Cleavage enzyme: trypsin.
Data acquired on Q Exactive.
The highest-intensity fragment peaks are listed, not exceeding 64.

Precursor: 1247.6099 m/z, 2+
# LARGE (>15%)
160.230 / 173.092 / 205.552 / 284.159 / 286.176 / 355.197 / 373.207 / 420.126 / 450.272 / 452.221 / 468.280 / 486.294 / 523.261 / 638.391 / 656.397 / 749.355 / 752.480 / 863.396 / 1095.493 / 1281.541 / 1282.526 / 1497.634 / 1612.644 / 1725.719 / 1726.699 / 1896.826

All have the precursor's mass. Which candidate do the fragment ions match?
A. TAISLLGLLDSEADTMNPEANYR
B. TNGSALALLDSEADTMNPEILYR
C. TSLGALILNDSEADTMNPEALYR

A
Ion matches (b and y): 14 for A, 0 for B and 2 for C.

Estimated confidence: secure
Labelled peaks: b2 (173.092) | b3 (286.176) | b4-H2O (355.197) | b4 (373.207) | y3 (452.221) | b5-H2O (468.280) | b5 (486.294) | y4 (523.261) | b7-H2O (638.391) | b7 (656.397) | y6 (749.355) | y7 (863.396) | y9 (1095.493) | y11 (1281.541) | y13 (1497.634) | y14 (1612.644) | y15 (1725.719)